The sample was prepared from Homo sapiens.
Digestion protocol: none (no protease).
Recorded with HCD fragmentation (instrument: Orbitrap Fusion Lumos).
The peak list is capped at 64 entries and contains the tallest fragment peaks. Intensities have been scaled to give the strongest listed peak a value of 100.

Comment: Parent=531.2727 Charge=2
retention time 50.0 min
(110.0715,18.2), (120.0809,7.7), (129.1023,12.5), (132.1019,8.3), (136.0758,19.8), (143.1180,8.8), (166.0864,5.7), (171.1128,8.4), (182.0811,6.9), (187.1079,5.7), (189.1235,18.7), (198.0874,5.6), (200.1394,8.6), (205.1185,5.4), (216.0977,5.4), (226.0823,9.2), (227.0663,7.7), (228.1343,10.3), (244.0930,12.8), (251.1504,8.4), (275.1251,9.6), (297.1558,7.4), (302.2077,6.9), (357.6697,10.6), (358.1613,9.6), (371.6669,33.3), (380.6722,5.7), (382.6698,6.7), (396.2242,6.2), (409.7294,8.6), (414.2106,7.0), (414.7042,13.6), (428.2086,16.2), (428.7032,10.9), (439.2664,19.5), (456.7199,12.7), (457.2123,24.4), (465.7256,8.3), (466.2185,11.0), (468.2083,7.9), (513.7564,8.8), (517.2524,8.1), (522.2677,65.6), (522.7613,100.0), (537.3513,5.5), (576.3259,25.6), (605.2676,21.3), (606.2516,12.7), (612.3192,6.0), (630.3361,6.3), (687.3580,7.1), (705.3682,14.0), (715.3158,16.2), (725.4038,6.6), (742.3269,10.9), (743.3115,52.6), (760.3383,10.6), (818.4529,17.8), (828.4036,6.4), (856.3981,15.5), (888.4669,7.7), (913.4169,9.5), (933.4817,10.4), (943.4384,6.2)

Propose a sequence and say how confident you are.
1. QDLEHHLGL	99%

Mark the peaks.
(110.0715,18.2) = Imm-H, (120.0809,7.7) = ?, (129.1023,12.5) = ?, (132.1019,8.3) = y1, (136.0758,19.8) = ?, (143.1180,8.8) = ?, (166.0864,5.7) = ?, (171.1128,8.4) = y2-18, (182.0811,6.9) = ?, (187.1079,5.7) = ?, (189.1235,18.7) = y2, (198.0874,5.6) = ?, (200.1394,8.6) = ?, (205.1185,5.4) = ?, (216.0977,5.4) = a2, (226.0823,9.2) = b2-18, (227.0663,7.7) = b2-17, (228.1343,10.3) = ?, (244.0930,12.8) = b2, (251.1504,8.4) = int HL, (275.1251,9.6) = int HH, (297.1558,7.4) = ?, (302.2077,6.9) = y3, (357.6697,10.6) = ?, (358.1613,9.6) = int DLE, (371.6669,33.3) = b6-18^2+, (380.6722,5.7) = b6^2+, (382.6698,6.7) = ?, (396.2242,6.2) = ?, (409.7294,8.6) = y7^2+, (414.2106,7.0) = ?, (414.7042,13.6) = ?, (428.2086,16.2) = b7-18^2+, (428.7032,10.9) = b7-17^2+, (439.2664,19.5) = y4, (456.7199,12.7) = b8-18^2+, (457.2123,24.4) = b8-17^2+, (465.7256,8.3) = b8^2+, (466.2185,11.0) = ?, (468.2083,7.9) = b4-18, (513.7564,8.8) = ?, (517.2524,8.1) = int LEHH, (522.2677,65.6) = precursor-18^2+, (522.7613,100.0) = precursor-17^2+, (537.3513,5.5) = ?, (576.3259,25.6) = y5, (605.2676,21.3) = b5-18, (606.2516,12.7) = b5-17, (612.3192,6.0) = ?, (630.3361,6.3) = ?, (687.3580,7.1) = y6-18, (705.3682,14.0) = y6, (715.3158,16.2) = ?, (725.4038,6.6) = ?, (742.3269,10.9) = b6-18, (743.3115,52.6) = b6-17, (760.3383,10.6) = b6, (818.4529,17.8) = y7, (828.4036,6.4) = ?, (856.3981,15.5) = b7-17, (888.4669,7.7) = ?, (913.4169,9.5) = b8-17, (933.4817,10.4) = y8, (943.4384,6.2) = ?

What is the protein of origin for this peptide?
Rab GTPase-activating protein 1 (RABGAP1, Q9Y3P9), residues 1029 to 1037.